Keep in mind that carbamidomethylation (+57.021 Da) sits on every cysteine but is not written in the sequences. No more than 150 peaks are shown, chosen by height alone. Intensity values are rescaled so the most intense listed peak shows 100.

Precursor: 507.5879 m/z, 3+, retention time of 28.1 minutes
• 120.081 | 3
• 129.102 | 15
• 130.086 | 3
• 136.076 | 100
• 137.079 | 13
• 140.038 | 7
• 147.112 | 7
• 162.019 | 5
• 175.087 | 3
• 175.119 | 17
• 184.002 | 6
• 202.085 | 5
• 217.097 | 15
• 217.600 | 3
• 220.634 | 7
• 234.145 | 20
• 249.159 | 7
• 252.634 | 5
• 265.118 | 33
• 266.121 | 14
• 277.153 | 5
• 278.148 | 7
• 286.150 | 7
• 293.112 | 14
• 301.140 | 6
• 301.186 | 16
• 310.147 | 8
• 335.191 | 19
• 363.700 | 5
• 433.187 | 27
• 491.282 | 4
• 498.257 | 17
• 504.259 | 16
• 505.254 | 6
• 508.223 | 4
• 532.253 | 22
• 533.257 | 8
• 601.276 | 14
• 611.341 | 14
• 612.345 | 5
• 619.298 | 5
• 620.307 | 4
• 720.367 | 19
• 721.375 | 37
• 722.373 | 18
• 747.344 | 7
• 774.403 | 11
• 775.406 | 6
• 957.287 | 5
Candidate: REM[Oxidation]VSQYLYTSK (90%)
Theoretical neutral mass: 1519.7341 Da | Bonds covered: 10 of 11 | From protein: Protein diaphanous homolog 1 (DIAPH1, O60610) | Residues the ladder does not order: R1-E2
Peak annotations:
- y1-H2O+, 129.102
- y1-NH3+, 130.086
- immonium Y, 136.076
- immonium Y M+1, 137.079
- y1+, 147.112
- b3++, 217.097
- b3++ M+1, 217.600
- y2+, 234.145
- int. YL-CO, 249.159
- int. YT, 265.118
- int. YT M+1, 266.121
- int. YL, 277.153
- b2+, 286.150
- b5-H2O++, 301.140
- b5++, 310.147
- y3+, 335.191
- b3+, 433.187
- y4+, 498.257
- a4+, 504.259
- b4+, 532.253
- b4+ M+1, 533.257
- b5-H2O+, 601.276
- y5+, 611.341
- y5+ M+1, 612.345
- b6+, 747.344
- y6+, 774.403
- y6+ M+1, 775.406

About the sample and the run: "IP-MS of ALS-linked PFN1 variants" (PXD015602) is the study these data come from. The sample analysed here came from Homo sapiens. The proteins underwent trypsin digestion. How were the spectra acquired? On Q Exactive, using HCD.